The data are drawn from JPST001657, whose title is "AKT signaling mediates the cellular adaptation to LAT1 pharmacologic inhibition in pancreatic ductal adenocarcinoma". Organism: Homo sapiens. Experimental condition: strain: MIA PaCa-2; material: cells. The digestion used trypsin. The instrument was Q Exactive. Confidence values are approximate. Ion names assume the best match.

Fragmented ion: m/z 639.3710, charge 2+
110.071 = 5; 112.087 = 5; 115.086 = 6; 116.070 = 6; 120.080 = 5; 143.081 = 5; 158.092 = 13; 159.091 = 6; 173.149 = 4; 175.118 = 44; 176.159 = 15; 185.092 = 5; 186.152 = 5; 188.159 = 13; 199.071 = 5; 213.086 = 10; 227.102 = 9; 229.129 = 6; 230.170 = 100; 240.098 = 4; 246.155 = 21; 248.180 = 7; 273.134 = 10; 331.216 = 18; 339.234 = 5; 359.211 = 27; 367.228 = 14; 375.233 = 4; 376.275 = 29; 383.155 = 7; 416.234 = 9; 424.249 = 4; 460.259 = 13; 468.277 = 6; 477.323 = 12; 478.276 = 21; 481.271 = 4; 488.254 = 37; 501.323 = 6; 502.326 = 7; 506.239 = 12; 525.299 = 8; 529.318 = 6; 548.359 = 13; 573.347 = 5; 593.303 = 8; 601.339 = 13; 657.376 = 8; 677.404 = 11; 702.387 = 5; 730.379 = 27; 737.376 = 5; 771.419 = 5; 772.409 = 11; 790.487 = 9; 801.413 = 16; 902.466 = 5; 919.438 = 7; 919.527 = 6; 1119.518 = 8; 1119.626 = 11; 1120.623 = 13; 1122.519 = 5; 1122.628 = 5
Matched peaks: 376.275 (y1), 477.323 (y2), 548.359 (y3), 677.404 (y4), 790.487 (y5), 919.527 (y6), 359.211 (b1), 488.254 (b2), 601.339 (b3), 730.379 (b4), 801.413 (b5), 902.466 (b6), 331.216 (a1), 460.259 (a2), 573.347 (a3), 702.387 (a4), 230.170 (cleaved tag)
Sequence: [TMT6plex]-EEIEATK[TMT6plex]
Certainty: 50%
Runners-up: [TMT6plex]-EELEATK[TMT6plex] (50%)
I/L variants: identical fragment masses.
Probably co-isolated: [TMT6plex]-EGLQNMEAR (2+, m/z 638.83): 175.118 (y1), 246.155 (y2), 416.234 (b2), 506.239 (y4), 529.318 (b3), 657.376 (b4), 771.419 (b5)